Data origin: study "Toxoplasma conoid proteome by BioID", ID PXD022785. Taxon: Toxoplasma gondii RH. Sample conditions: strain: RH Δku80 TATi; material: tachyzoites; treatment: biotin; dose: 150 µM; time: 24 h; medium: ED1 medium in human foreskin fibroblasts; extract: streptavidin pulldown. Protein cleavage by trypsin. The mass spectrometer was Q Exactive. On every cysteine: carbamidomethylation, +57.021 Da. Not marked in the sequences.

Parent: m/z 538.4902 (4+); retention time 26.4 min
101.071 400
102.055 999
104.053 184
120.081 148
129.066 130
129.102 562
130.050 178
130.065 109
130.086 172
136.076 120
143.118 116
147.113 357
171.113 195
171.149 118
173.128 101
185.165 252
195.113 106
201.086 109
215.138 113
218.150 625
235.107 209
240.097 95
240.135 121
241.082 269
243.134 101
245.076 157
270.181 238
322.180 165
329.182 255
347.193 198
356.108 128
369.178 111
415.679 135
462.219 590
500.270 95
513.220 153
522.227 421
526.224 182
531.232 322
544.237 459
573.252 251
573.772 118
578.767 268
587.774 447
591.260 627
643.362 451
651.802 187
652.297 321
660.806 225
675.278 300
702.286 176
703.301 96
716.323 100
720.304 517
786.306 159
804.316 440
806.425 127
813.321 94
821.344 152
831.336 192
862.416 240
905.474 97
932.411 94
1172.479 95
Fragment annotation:
y1 +K 147.113
y2 +A 218.150
y3 +E 347.193
y4 +D 462.219
y5 +E 591.260
y6 +E 720.304
b4 544.237
b5 +M 675.278
b6 +E 804.316
b7 +K 932.411
b8(2+) +E 531.232
b9(2+) +L 587.774
b10(2+) +E 652.297
b11(2+) +Q 716.323
y1-H2O 129.102
y1-NH3 130.086
y3-H2O 329.182
y5-H2O 573.252
y6-H2O 702.286
y7-NH3 831.336
y7-H2O(2+) 415.679
b4-H2O 526.224
b6-H2O 786.306
b8-H2O(2+) 522.227
b9-H2O(2+) 578.767
a1 102.055
EA internal 201.086
EL-CO internal 215.138
EL internal 243.134
ED internal 245.076
EKEL internal 500.270
immonium Q 101.071
immonium M 104.053
Best match: EREEMEKELEQEEDEAK (prob. 99%)
PTMs: none
Formula: C86H139N23O39S
Intensity explained: 68%
Bonds covered: 13 of 16
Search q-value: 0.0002
Taxon: Toxoplasma gondii
Neutral mass: 2149.932 Da
Residues the ladder does not order: E1-E4